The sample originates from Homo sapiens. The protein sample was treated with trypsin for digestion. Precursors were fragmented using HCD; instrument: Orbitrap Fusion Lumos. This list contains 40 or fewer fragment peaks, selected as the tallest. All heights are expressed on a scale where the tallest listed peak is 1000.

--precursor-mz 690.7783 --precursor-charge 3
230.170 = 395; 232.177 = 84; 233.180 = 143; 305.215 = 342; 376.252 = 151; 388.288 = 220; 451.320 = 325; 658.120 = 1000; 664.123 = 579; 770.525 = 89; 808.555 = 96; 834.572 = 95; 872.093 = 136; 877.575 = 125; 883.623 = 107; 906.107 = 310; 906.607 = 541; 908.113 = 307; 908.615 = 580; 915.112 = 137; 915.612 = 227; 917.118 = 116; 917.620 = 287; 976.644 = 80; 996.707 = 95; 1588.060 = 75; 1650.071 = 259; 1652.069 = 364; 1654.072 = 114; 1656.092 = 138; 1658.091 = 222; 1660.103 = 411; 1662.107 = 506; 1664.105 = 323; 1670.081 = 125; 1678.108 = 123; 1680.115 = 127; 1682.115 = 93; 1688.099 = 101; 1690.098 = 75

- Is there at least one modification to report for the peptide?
  Yes, as follows: a TMTpro tag on the N-terminus, a TMTpro tag on K2, phosphorylation on S3, a TMTpro tag on K6 and a TMTpro tag on K7.

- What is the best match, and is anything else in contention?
  (tmtpro)-AK(tmtpro)S(ph)VLK(tmtpro)K(tmtpro)
Assignment confidence: very strong

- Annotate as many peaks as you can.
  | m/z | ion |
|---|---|
| 658.120 | precursor-H3PO4+++ |
| 305.215 | whole tag |
| 451.320 | y1 |
| 376.252 | b1 |
| 877.575 | b3-H3PO4 |
| 883.623 | y2 |
| 808.555 | b2 |
| 996.707 | y3 |
| 976.644 | b4-H3PO4 |

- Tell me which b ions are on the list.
  b1 and b2.

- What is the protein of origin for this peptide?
  Zinc finger protein 644 (ZNF644, Q9H582), residues 597 to 603 (not unique: other genes encoding it, 1).

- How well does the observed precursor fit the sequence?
  theoretical_mz=690.7779; error=+0.5 ppm.